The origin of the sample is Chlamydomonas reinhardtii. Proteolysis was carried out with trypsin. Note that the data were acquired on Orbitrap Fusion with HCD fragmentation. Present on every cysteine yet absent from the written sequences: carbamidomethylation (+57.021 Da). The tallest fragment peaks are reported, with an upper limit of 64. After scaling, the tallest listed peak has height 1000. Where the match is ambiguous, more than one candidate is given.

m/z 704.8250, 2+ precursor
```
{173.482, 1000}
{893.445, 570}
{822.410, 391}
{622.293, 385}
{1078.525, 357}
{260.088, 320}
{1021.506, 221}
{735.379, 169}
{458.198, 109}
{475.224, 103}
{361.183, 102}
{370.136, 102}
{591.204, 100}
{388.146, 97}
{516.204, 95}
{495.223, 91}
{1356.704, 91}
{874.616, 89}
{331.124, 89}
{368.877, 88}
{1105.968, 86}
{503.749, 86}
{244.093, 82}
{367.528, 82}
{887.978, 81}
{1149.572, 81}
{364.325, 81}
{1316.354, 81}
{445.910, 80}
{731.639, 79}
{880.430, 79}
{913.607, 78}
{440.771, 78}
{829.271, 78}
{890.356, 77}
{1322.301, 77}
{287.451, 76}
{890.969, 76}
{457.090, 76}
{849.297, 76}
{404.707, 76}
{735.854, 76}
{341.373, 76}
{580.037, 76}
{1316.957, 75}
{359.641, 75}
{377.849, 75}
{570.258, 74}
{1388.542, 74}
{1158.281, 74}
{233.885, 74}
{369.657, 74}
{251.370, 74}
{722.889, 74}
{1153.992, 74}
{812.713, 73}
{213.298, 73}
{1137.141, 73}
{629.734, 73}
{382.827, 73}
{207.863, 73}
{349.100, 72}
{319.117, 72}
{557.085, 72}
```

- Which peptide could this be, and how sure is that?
  SGDAGQASLFNGER
Certainty: 0.99

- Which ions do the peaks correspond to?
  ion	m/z
int. GDA	244.093
b3	260.088
b4	331.124
y3	361.183
b5-H2O	370.136
b5	388.146
y4-NH3	458.198
y4	475.224
b6	516.204
y5	622.293
y6	735.379
y7	822.410
y8	893.445
y9	1021.506
y10	1078.525
y11	1149.572

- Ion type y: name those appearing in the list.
  y3, y4, y5, y6, y7, y8, y9, y10 and y11.

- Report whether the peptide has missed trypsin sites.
  No site was missed.